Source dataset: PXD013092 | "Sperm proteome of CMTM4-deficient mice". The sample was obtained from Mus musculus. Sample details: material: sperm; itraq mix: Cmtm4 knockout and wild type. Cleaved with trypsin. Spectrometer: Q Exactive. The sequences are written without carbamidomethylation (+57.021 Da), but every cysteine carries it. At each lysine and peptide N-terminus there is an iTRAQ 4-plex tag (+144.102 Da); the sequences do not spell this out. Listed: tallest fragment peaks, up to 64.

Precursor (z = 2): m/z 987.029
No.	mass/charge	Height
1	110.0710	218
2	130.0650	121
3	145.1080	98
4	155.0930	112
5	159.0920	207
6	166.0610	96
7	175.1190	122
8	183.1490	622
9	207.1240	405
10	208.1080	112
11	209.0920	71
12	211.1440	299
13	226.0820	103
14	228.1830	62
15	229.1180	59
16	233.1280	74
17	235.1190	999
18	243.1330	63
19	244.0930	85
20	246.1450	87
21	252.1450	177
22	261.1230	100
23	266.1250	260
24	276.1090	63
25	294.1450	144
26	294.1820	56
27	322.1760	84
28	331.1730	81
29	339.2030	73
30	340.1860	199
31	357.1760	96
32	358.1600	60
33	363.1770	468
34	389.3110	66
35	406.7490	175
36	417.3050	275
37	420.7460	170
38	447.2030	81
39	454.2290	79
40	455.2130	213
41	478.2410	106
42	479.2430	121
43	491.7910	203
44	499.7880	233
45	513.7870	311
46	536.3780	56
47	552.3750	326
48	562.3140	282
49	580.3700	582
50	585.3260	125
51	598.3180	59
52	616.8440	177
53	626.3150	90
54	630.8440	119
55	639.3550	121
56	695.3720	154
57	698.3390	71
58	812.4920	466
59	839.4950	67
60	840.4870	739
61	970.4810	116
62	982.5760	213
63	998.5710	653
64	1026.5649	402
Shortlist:
  KYPYWPHQPIENL (prob. 99%)
Modified residues: only the fixed ones
Theoretical neutral mass: 1972.0451 Da
Share of listed intensity explained: 47%
Taxon: Mus musculus
Labelled peaks:
* 840.4870 = b4
* 998.5710 = a5
* 580.3700 = b2
* 363.1770 = internal PHQ
* 812.4920 = a4
* 1026.5649 = b5
* 552.3750 = a2
* 562.3140 = b6^2+
* 417.3050 = b1
* 110.0710 = imm. H
* 159.0920 = imm. W
* 340.1860 = internal PIE
* 695.3720 = y6-H2O
* 585.3260 = y5
* 630.8440 = b7^2+
* 145.1080 = tag ion
* 357.1760 = y3-H2O
* 246.1450 = y2
* 322.1760 = internal PIE-H2O
* 447.2030 = internal PYW
* 454.2290 = internal PIEN
* 339.2030 = internal QPI
* 389.3110 = a1
* 358.1600 = y3-NH3
* 229.1180 = y2-NH3